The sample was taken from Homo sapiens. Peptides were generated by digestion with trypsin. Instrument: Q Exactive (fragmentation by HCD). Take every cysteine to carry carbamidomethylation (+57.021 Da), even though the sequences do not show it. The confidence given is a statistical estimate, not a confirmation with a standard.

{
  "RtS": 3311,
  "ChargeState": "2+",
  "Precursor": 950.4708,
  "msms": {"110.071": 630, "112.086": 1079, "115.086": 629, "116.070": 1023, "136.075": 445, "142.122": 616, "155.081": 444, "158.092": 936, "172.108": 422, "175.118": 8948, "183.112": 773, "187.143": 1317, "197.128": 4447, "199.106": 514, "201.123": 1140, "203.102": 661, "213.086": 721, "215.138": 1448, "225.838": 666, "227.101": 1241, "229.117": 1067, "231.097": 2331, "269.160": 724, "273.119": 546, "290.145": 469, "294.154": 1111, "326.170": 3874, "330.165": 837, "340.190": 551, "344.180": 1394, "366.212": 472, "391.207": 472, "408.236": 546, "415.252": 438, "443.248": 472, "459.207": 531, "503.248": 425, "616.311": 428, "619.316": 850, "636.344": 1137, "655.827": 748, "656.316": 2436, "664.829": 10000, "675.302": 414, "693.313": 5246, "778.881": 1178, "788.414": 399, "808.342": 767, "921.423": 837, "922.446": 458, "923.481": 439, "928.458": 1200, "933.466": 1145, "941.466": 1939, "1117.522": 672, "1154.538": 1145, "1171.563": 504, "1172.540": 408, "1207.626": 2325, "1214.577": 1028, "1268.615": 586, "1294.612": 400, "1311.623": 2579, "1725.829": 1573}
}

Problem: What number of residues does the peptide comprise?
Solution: The peptide is 17 residues long.

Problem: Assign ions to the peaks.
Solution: y1 = 175.118, y2 = 290.145, y6 = 693.313, y7 = 808.342, y8 = 921.423, y12++ = 664.829, y14++ = 778.881, b2 = 215.138, b3 = 344.180, b4 = 443.248, b11 = 1207.626, b16 = 1725.829, y1-NH3 = 158.092, y2-NH3 = 273.119, y6-H2O = 675.302, y10-NH3 = 1117.522, y11-NH3 = 1214.577, y12-NH3 = 1311.623, y12-H2O++ = 655.827, y12-NH3++ = 656.316, b2-H2O = 197.128, b3-H2O = 326.170, a2 = 187.143, a4 = 415.252, precursor-H2O++ = 941.466, PG internal = 155.081, EP-CO internal = 199.106, EV-CO internal = 201.123, TE-CO internal = 203.102, TE-H2O internal = 213.086, EP internal = 227.101, EV internal = 229.117, TE internal = 231.097, TEV internal = 330.165, PPGR internal = 408.236, TEVE internal = 459.207, PPGRLD internal = 636.344, immonium R-NH3 = 112.086

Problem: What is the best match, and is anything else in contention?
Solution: {"ITEVEPPGRLDSSTQDR": 0.99}

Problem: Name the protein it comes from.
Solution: Bromodomain-containing protein 7 (BRD7, Q9NPI1), residues 501 to 517.

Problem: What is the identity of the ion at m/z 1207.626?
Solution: The peak at m/z 1207.626 is b11: the first 11 residues (ITEVEPPGRLD), charge 1+.

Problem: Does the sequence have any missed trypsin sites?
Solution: 1 left uncut: after R9.

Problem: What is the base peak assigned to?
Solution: The identity of the m/z 664.829 peak is y12++: the last 12 residues (PPGRLDSSTQDR), charge 2+.